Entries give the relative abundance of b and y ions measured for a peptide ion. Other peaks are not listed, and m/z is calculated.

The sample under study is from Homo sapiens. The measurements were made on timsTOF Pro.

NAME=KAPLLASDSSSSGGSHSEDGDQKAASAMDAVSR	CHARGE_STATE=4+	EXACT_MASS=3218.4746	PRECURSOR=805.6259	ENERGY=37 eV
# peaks
678.324:999 (y(6))
703.838:990 (y(14) 2+)
523.360:839 (b(5))
907.414:679 (b(19) 2+)
749.361:669 (y(7))
741.863:650 (b(16) 2+)
410.276:631 (b(4))
1169.004:622 (y(24) 2+)
993.438:547 (b(21) 2+)
1057.552:452 (b(11))
1106.562:349 (y(11))
907.430:254 (y(9))
1201.606:245 (b(13))
836.393:217 (y(8))
978.467:170 (y(10))
937.919:85 (y(18) 2+)

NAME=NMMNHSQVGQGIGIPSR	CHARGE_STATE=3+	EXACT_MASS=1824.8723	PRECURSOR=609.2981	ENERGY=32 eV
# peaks
529.309:999 (y(5))
359.204:450 (y(3))
856.422:439 (y(16) 2+)
592.750:335 (b(11) 2+)
843.324:332 (b(7))
942.392:325 (b(8))
1111.622:296 (y(11))
628.233:293 (b(5))
699.415:264 (y(7))
884.495:250 (y(9))
827.473:246 (y(8))
649.292:225 (b(12) 2+)
715.265:189 (b(6))
999.414:185 (b(9))
642.393:157 (y(6))
1127.472:150 (b(10))
1184.494:125 (b(11))

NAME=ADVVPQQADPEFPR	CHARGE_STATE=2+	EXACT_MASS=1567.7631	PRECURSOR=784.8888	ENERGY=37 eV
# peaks
286.140:999 (b(3))
831.400:966 (y(7))
645.336:739 (y(5))
760.362:695 (y(6))
1184.569:619 (y(10))
385.208:586 (b(4))
738.378:586 (b(7))
610.320:510 (b(6))
1087.517:500 (y(9))
959.458:380 (y(8))
809.415:98 (b(8))

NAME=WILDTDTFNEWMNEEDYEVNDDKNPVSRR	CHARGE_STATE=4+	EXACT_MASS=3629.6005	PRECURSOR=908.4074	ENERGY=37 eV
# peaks
714.863:999 (y(12) 2+)
650.342:949 (y(11) 2+)
982.951:916 (y(16) 2+)
413.255:891 (b(3))
1039.972:891 (y(17) 2+)
796.395:824 (y(13) 2+)
856.511:816 (y(7))
918.430:724 (y(15) 2+)
629.329:691 (b(5))
1235.558:658 (b(10))
1105.493:608 (y(18) 2+)
845.404:524 (b(7))
1198.532:508 (y(19) 2+)
744.356:475 (b(6))
1106.515:475 (b(9))
1320.075:333 (y(21) 2+)
300.171:308 (b(2))
486.273:183 (y(8) 2+)
992.472:83 (b(8))

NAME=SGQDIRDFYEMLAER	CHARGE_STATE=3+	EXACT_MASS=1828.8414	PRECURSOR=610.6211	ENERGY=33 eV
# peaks
665.316:999 (y(10) 2+)
779.372:999 (y(12) 2+)
619.323:988 (y(5))
871.912:967 (y(14) 2+)
911.429:967 (y(7))
748.366:799 (y(6))
1058.498:631 (y(8))
1211.533:579 (b(10))
772.358:547 (b(7))
919.427:536 (b(8))
375.199:442 (y(3))
488.283:368 (y(4))

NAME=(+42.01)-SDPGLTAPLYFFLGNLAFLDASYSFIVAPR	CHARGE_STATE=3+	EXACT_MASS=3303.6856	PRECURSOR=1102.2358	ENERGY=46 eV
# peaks
613.283:999 (b(6))
952.525:736 (y(8))
1311.194:688 (y(23) 2+)
1206.125:682 (y(21) 2+)
684.320:485 (b(7))
1346.712:485 (y(24) 2+)
1338.705:425 (y(12))
613.314:359 (y(11) 2+)
1204.589:287 (b(11))

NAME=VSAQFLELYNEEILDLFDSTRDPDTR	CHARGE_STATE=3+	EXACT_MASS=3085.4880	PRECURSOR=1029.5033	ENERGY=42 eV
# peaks
832.418:999 (y(14) 2+)
488.246:977 (y(4))
1277.619:896 (y(21) 2+)
719.334:742 (y(12) 2+)
1209.549:735 (y(10))
1018.482:713 (y(17) 2+)
533.272:683 (b(5))
896.939:573 (y(15) 2+)
646.356:558 (b(6))
775.398:521 (b(7))
1100.014:441 (y(18) 2+)
661.820:397 (y(11) 2+)
1221.077:323 (y(20) 2+)
961.461:162 (y(16) 2+)
1156.556:73 (y(19) 2+)

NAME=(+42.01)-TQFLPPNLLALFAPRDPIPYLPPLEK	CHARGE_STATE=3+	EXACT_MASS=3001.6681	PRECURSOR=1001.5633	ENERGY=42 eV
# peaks
272.124:999 (b(2))
1236.207:948 (y(22) 2+)
419.193:780 (b(3))
919.004:656 (b(16) 2+)
583.345:613 (y(5))
859.492:467 (y(7))
532.277:416 (b(4))
840.425:365 (b(7))
1187.680:262 (y(21) 2+)

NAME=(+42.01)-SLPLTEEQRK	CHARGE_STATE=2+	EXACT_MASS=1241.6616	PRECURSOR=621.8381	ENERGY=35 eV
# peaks
431.272:999 (y(3))
790.405:999 (y(6))
903.489:999 (y(7))
1000.542:837 (y(8))
554.318:628 (b(5))
560.315:599 (y(4))
689.358:504 (y(5))
453.271:495 (b(4))
812.404:447 (b(7))